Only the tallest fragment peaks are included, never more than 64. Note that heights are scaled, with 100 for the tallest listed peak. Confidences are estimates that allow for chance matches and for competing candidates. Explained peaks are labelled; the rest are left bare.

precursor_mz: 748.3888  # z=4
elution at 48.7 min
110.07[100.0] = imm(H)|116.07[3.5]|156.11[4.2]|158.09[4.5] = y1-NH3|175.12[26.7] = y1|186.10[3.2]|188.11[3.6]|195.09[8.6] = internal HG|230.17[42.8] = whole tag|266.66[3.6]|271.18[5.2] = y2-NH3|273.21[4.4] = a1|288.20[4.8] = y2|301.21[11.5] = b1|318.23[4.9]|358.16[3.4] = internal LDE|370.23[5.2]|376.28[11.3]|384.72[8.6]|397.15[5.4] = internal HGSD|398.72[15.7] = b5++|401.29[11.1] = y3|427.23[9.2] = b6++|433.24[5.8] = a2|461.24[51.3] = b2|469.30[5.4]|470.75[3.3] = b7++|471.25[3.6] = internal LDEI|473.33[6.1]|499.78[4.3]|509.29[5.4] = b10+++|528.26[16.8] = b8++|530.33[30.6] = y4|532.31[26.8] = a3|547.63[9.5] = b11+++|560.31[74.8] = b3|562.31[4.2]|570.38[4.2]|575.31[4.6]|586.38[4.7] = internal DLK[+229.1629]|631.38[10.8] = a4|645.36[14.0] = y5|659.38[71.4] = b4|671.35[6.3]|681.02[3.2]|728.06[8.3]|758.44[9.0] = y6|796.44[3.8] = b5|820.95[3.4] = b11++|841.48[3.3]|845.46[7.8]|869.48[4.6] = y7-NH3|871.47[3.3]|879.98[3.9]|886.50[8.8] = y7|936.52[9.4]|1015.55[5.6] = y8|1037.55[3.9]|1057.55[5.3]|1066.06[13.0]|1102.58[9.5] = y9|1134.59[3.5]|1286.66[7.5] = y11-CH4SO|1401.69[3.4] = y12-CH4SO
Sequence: [+229.1629]-AC[+57.0215]VVHGSDLK[+229.1629]DM[+15.9949]TSEQLDEILR
Certainty: 0.99
Mods: a TMT 6/10/11-plex tag on the N-terminus, carbamidomethylation on C2, a TMT 6/10/11-plex tag on K10 and oxidation on M12; Calculated mass: 2989.5255 Da; Share of listed intensity explained: 81%; Bonds covered: 19 of 21; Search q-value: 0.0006; Protein's organism: Mus musculus; Residues the ladder does not order: L9-K10, M12-T13

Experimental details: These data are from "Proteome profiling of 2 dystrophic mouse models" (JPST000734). This sample is of Mus musculus origin. The sample: strain: C57BL/6 background; material: tibialis anterior muscle; health: mixed: healthy and Duchenne muscular dystrophy models; time: 16 weeks of age; multiplexed genotypes: wild type, mdx, mdx52 (3 mice each); fraction: IEF fraction 48. The protease used was trypsin. Mass spectrometer Q Exactive, fragmentation HCD.